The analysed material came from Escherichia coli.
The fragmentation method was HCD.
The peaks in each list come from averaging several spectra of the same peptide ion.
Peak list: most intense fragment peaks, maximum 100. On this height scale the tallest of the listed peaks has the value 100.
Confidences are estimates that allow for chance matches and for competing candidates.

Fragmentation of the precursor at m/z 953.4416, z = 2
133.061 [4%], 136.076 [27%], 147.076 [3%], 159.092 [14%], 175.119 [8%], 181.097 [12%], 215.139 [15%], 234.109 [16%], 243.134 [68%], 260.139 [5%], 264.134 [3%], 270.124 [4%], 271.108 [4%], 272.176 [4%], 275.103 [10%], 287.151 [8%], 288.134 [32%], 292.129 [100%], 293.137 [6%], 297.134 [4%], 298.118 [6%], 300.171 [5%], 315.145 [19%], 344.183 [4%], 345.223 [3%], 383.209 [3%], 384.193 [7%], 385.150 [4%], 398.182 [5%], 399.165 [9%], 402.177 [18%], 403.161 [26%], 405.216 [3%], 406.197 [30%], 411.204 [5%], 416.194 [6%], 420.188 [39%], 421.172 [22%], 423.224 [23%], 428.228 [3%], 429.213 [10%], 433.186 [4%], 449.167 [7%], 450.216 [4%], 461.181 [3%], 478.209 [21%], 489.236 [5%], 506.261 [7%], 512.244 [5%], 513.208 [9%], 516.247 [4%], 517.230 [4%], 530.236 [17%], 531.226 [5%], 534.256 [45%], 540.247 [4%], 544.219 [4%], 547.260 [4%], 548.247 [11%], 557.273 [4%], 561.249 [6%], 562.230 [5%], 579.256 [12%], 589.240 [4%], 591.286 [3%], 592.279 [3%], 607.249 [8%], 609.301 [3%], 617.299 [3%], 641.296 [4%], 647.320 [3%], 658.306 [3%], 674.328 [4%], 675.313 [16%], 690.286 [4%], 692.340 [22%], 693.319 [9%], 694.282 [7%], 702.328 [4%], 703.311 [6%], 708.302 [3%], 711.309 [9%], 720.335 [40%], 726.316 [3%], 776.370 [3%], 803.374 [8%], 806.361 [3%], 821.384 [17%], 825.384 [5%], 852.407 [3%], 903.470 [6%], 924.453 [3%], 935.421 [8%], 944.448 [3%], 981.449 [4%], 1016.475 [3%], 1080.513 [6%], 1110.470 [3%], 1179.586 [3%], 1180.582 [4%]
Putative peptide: TGSAGGTGHVVEF(deam)C(cam)GEAIR 0.90
Chemical formula: C79H124N24O29S; Intensity explained: 3%; Protein match: 3-isopropylmalate dehydratase large subunit (leuC, P0A6A6)
Fragment assignments: [(175.119, "y1+"), (726.316, "b9+"), (825.384, "b10+"), (924.453, "b11+"), (708.302, "b9-H2O+"), (592.279, "b13-H2O++")]